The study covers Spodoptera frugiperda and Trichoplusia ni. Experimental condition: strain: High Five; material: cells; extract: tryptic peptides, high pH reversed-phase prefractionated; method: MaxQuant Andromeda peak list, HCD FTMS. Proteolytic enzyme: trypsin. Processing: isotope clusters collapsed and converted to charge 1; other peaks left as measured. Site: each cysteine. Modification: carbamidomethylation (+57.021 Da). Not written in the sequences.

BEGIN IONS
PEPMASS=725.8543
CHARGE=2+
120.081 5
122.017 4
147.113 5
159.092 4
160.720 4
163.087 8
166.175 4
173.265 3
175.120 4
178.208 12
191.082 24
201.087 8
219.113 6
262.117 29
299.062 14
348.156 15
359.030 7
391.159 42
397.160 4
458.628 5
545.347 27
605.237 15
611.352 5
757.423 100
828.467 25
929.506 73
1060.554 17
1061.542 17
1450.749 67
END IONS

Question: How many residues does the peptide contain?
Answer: 13 residues in total.

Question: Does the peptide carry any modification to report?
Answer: Yes. To report: carbamylation on the N-terminus.

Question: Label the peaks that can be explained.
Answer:
- 175.120: y1+ +R
- 545.347: y5+
- 757.423: y7+ +PD
- 828.467: y8+ +A
- 929.506: y9+ +T
- 1060.554: y10+ +M
- 191.082: b1+ +[+43.0058]-F
- 262.117: b2+ +A
- 391.159: b3+ +E
- 605.237: b5-H2O+
- 163.087: a1+
- 201.087: int. AE
- 120.081: imm. F

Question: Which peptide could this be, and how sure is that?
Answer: [+43.0058]-FAEMTAPDTAVVR
Chance of being right: 0.90

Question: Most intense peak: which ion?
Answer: m/z 757.423, ion y7+, the last 7 residues (PDTAVVR), charge 1+.